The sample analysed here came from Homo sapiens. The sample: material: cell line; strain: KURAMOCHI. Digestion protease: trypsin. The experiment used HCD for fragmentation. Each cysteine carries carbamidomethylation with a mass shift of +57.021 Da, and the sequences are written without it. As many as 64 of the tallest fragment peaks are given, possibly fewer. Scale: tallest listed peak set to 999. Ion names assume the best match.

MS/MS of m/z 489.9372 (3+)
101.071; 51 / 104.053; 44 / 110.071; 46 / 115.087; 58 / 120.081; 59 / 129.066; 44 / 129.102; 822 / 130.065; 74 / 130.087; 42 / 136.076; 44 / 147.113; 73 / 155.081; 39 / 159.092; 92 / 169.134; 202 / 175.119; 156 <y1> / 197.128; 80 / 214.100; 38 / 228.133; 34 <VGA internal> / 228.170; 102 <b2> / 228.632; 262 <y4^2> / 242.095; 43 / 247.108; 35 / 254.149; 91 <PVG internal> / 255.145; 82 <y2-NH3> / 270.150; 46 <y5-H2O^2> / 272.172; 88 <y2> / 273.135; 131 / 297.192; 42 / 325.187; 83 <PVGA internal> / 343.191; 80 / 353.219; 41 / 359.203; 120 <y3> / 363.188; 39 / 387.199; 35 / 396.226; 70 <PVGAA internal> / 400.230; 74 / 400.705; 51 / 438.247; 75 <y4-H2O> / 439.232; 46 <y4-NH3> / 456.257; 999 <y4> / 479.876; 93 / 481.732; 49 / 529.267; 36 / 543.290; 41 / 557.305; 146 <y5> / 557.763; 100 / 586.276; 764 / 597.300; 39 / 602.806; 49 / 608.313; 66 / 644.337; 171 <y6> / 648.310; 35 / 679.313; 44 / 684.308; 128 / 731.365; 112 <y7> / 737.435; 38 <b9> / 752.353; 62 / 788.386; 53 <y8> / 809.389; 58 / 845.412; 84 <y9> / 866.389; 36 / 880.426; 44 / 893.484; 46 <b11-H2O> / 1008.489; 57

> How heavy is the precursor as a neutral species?
The calculation (m/z − 1.00728) × 3 returns 1466.790 Da.

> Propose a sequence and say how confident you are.
VKPVGAAGGSSTPSPR
Reliability: very strong, 99%